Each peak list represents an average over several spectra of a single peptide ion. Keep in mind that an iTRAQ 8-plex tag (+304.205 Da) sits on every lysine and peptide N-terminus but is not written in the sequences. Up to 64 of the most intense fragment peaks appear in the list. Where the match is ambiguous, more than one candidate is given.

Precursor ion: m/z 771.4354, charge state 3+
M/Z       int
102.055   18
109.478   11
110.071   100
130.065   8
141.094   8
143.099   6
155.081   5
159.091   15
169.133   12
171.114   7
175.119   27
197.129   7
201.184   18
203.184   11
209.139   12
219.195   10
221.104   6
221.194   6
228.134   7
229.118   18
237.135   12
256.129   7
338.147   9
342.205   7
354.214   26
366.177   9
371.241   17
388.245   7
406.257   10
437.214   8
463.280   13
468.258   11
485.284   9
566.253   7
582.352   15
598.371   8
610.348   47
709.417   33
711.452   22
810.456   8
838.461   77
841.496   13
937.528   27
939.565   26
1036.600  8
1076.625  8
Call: TGFVEVVAEHVEILNPVR, very strong, 99%
Modifications: only the fixed ones
Chemical formula: C98[13C]7H170N27[15N]O30
Matched intensity: 82%
Organism: Arabidopsis thaliana
Annotated peaks:
175.119 y(1)
371.241 y(3)
485.284 y(4)
598.371 y(5)
711.452 y(6)
939.565 y(8)
1076.625 y(9)
406.257 b(1)
463.280 b(2)
610.348 b(3)
709.417 b(4)
838.461 b(5)
937.528 b(6)
1036.600 b(7)
354.214 y(3)-NH3
468.258 y(4)-NH3
582.352 a(3)
810.456 a(5)
169.133 internal PV-CO
171.114 internal VA
197.129 internal PV
209.139 internal HV-CO
228.134 internal LN
229.118 internal VE
237.135 internal HV
338.147 internal AEH
342.205 internal VEI
366.177 internal EHV
437.214 internal VAEH
102.055 immonium E
110.071 immonium H

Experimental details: Material from Arabidopsis thaliana was analysed. MS/MS fragmentation: HCD.